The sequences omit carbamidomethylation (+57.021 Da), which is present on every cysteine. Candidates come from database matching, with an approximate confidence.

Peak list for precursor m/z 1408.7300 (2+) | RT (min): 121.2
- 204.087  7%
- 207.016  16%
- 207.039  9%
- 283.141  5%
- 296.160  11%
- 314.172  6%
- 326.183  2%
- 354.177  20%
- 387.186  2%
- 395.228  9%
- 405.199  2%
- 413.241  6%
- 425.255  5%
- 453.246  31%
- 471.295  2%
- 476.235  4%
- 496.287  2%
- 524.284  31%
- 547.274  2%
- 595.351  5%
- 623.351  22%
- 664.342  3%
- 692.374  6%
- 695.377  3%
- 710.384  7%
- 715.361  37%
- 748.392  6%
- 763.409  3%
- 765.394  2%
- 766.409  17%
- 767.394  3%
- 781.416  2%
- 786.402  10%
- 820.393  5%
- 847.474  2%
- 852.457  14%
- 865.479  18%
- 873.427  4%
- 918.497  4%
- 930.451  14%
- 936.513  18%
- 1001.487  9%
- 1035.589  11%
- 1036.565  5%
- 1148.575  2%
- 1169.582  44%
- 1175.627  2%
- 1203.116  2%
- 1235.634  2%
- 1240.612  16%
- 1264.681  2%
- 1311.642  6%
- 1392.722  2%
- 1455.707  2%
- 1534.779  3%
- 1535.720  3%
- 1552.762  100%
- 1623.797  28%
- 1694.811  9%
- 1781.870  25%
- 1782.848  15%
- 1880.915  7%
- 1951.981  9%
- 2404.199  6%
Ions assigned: 405.199 [y3]; 476.235 [y4]; 547.274 [y5]; 715.361 [y7]; 786.402 [y8]; 873.427 [y9]; 930.451 [y10]; 1001.487 [y11]; 1169.582 [y13]; 1240.612 [y14]; 1311.642 [y15]; 1455.707 [y17]; 1552.762 [y18]; 1623.797 [y19]; 1694.811 [y20]; 1781.870 [y21]; 1880.915 [y22]; 1951.981 [y23]; 2404.199 [y29]; 314.172 [b3]; 413.241 [b4]; 695.377 [b8]; 766.409 [b9]; 865.479 [b10]; 936.513 [b11]; 1035.589 [b12]; 1264.681 [b15]; 387.186 [y3-H2O]; 1535.720 [y18-NH3]; 296.160 [b3-H2O]; 395.228 [b4-H2O]; 748.392 [b9-H2O]; 847.474 [b10-H2O]; 918.497 [b11-H2O]; 1175.627 [b14-H2O]; 283.141 [internal PAGG]; 354.177 [internal PAGGA]; 453.246 [internal PAGGAV]
Proposed sequence: (ac)-LASVPAGGAVAVSAAPGSAAPAAGSAPAAAEEK, probability 0.99
Mods: acetylation on the N-terminus; Chemical formula: C121H198N34O43; Calculated monoisotopic mass: 2815.4352 Da; Share of listed intensity explained: 74%; Backbone bonds with an ion: 22 of 32; Protein match: Large ribosomal subunit protein P2 (RPLP2, P05387); Species: Homo sapiens; Precursor neutral mass: 2815.445 Da; Order not shown by the fragments: L1-S3, P5-G8, G17-S18, P21-A22, P27-A28, E31-K33

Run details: Sample: Homo sapiens. The sample: strain: OVISE; material: cultured cells; genotype: ARID1A mutant with tet-inducible wild-type ARID1A; treatment: vehicle (DMSO); time: 96 h; medium: RPMI 1640 with 10% fetal calf serum. For digestion, trypsin was used. Fragmentation by HCD.